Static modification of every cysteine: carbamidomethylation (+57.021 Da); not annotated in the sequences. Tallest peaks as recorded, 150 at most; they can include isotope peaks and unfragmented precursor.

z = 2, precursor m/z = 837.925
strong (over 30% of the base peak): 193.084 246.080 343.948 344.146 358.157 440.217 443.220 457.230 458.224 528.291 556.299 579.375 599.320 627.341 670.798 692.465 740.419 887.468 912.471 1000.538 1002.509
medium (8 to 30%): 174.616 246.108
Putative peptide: VEDLVALDGIGETVASS [0.90]
Mods: none
Chemical formula: C71H119N17O29
Monoisotopic mass: 1673.8360 Da
Cleavages seen: 7 of 16
Species: Ferrimicrobium acidiphilum
Stretches of unproven order: V1-D3, D8-G9, I10-A15
Peak labels:
mz,ion
193.084,y2 +SS
344.146,b3 +VED
457.230,b4 +L
556.299,b5 +V
627.341,b6 +A
740.419,b7 +L
912.471,b9 +DG
246.108,y3-H2O

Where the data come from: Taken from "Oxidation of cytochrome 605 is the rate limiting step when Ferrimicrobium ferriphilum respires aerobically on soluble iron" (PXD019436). Organism of origin: Ferrimicrobium acidiphilum DSM 19497. Conditions of this sample: strain: DSM 19497; material: cells. The sample was digested using trypsin. Run on Orbitrap Fusion, fragmented with HCD.